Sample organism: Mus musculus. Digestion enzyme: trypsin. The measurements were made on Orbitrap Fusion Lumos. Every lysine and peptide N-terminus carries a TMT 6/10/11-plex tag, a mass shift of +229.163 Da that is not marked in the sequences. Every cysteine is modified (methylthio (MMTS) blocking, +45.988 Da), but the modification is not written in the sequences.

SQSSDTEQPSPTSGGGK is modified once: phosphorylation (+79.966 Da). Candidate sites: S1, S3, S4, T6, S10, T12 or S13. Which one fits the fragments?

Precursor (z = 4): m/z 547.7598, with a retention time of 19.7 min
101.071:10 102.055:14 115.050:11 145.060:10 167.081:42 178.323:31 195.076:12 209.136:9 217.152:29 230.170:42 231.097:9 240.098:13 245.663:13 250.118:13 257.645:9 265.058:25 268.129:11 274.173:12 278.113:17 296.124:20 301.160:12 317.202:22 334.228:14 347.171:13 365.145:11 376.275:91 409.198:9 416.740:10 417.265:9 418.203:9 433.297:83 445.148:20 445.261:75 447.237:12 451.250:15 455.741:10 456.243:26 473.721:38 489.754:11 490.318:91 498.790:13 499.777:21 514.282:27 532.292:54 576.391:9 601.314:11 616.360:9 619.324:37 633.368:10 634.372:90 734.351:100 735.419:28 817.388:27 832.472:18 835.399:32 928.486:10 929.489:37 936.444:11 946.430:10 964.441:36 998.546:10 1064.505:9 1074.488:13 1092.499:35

The fragment evidence, y7²⁺ at 416.740, y6 at 735.419 and y7 at 832.472, agrees with S10 but not with T12. A fit to y5 at 634.372, y6 at 735.419 and y7 at 832.472 is obtained with S10 and not with S13. S10 accounts for b6 at 835.399, b7 at 964.441 and b8 at 1092.499, which T6 cannot do. The site is S10, that is, SQSSDTEQPS[Phospho]PTSGGGK.

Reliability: 99%
Peak identities:
376.275: y1 +K
433.297: y2 +G
217.152: y2²⁺
490.318: y3 +G
245.663: y3²⁺
274.173: y4²⁺ +G
634.372: y5 +S
735.419: y6 +T
832.472: y7 +P
416.740: y7²⁺
317.202: b1 +S
445.261: b2 +Q
532.292: b3 +S
619.324: b4 +S
734.351: b5 +D
835.399: b6 +T
964.441: b7 +E
1092.499: b8 +Q
616.360: y5-H2O
451.250: y8-H3PO4²⁺
998.546: y9-H3PO4
499.777: y9-H3PO4²⁺
514.282: b3-H2O
601.314: b4-H2O
817.388: b6-H2O
946.430: b7-H2O
1074.488: b8-H2O
417.265: a2
936.444: a7
1064.505: a8
115.050: int. GG
145.060: int. SG
231.097: int. TE
265.058: int. PS[Phospho]
101.071: immonium Q
102.055: immonium E
230.170: cleaved tag